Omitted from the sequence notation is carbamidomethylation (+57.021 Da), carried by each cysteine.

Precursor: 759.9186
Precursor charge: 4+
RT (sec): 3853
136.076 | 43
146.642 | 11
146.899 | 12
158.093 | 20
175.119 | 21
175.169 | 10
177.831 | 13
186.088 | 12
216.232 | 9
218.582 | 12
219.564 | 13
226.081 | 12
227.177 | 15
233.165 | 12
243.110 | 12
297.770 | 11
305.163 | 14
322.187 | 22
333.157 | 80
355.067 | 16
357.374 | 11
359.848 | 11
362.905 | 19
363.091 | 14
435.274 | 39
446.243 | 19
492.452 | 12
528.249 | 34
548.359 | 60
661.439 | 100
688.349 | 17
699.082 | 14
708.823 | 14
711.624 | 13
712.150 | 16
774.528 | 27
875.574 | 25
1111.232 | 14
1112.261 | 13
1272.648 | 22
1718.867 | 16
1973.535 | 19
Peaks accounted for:
immonium Y	136.08
a2+	158.09
y1+	175.12
b2+	186.09
int. II	227.18
int. NQ	243.11
a3+	305.16
y2+	322.19
b3+	333.16
y3+	435.27
b4+	446.24
y4+	548.36
y5+	661.44
b6+	688.35
y6+	774.53
y7+	875.57
Assignment: NAFINQPTAELHPNGLPPSYTIILLFR (very likely)
Elemental formula: C142H218N36O38 | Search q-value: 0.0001 | Source protein: Collagen alpha-1(XII) chain (Col12a1, Q60847) | Location: 2560-2586

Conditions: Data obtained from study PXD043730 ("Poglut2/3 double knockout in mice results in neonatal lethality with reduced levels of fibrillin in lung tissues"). Derived from Mus musculus. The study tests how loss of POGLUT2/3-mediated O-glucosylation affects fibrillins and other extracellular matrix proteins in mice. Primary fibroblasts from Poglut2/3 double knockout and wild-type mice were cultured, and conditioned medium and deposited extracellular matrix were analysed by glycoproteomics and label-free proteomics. The digestion used trypsin. Precursors were fragmented using HCD; instrument: Q Exactive.